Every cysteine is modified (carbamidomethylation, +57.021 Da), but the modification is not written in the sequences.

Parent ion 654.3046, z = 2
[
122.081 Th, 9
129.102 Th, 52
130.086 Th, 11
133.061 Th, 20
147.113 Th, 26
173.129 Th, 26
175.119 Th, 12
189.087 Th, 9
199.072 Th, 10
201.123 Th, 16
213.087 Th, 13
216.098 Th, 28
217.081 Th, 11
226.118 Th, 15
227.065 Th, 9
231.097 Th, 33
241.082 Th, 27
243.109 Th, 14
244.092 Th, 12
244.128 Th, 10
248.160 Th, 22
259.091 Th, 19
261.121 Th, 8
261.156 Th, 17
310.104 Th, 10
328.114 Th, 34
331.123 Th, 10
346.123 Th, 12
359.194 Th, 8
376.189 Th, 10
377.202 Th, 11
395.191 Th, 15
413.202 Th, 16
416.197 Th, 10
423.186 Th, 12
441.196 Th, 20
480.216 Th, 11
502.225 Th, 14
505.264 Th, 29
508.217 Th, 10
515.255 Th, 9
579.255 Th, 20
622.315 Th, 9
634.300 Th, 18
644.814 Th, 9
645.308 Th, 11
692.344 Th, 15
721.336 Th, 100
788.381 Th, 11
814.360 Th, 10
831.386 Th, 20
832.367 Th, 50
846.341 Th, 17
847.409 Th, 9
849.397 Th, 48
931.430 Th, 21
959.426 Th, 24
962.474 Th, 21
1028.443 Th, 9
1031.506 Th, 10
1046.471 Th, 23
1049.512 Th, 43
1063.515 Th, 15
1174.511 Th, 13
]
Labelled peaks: {"147.113": "y1+", "248.160": "y2+", "377.202": "y3+", "505.264": "y5+", "634.300": "y6+", "721.336": "y7+", "849.397": "y8+", "962.474": "y9+", "1049.512": "y10+", "259.091": "b2+", "346.123": "b3+", "129.102": "y1-H2O+", "130.086": "y1-NH3+", "359.194": "y3-H2O+", "831.386": "y8-H2O+", "832.367": "y8-NH3+", "416.197": "y8-H2O++", "1031.506": "y10-H2O+", "241.082": "b2-H2O+", "328.114": "b3-H2O+", "441.196": "b4-H2O+", "231.097": "a2+", "645.308": "p-H2O++", "173.129": "internal-SL-CO", "189.087": "internal-ES-CO", "199.072": "internal-ES-H2O", "201.123": "internal-SL", "216.098": "internal-QS", "217.081": "internal-ES"}
Peptide call: EESLQSEGAETK (almost certain)
Modified residues: none
Chemical formula: C52H86N14O25
Error: +4.4 ppm
Bonds covered: 9 of 11
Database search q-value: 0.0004
Precursor neutral mass: 1306.595 Da
Termini: one end was not made by the enzyme

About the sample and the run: Proteolysis was carried out with trypsin. The data were collected using HCD fragmentation.